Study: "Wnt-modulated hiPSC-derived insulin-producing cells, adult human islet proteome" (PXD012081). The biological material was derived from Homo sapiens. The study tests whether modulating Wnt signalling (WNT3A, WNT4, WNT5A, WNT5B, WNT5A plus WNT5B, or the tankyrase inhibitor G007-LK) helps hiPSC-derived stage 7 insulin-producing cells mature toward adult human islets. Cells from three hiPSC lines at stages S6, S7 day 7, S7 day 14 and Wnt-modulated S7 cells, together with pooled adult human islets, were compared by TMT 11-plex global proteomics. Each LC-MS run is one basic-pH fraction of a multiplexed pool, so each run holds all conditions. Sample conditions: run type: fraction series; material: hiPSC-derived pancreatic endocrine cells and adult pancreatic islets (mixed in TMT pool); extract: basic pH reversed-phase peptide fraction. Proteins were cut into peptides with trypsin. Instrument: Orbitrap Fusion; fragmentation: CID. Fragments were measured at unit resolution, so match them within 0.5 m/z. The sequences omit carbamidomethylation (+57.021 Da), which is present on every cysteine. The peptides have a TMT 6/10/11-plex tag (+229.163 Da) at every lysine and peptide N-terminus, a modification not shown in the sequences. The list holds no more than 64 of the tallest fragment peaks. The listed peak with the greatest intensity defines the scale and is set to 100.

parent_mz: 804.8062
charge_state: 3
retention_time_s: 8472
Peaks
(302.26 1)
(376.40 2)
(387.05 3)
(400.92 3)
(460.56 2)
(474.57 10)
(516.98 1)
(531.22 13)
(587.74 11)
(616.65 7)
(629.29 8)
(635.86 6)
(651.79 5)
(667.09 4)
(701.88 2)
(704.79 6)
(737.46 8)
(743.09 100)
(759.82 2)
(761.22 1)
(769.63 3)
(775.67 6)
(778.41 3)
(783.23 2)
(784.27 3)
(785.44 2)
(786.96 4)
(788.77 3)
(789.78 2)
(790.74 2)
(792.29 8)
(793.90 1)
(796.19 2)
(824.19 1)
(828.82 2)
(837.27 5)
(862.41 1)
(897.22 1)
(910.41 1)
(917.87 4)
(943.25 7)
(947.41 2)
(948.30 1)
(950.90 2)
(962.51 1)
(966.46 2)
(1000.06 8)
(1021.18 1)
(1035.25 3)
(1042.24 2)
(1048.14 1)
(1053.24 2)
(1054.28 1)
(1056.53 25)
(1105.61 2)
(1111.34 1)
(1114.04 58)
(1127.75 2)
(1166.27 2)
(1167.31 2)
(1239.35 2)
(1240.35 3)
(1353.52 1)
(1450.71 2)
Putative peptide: KNVFIIGATNRPDIIDPA - 99%
Mods: only the fixed ones | Chemical formula: C104[13C]8H184N26[15N]2O30 | Calculated mass: 2411.3942 Da | Mass error: +1.1 ppm | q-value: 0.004 | Protein: Transitional endoplasmic reticulum ATPase (VCP, P55072) | Location: 615-632 | Species: Homo sapiens | Cleavage: one end was not made by the enzyme
Fragment matches:
b3++ 400.92
b4++ 474.57
b5++ 531.22
b6++ 587.74
b9++ 701.88
b16+++ 743.09
b11++ 837.27
b13++ 943.25
b4 947.41
b4 iso1 948.30
b14++ 1000.06
b15++ 1056.53
b16++ 1114.04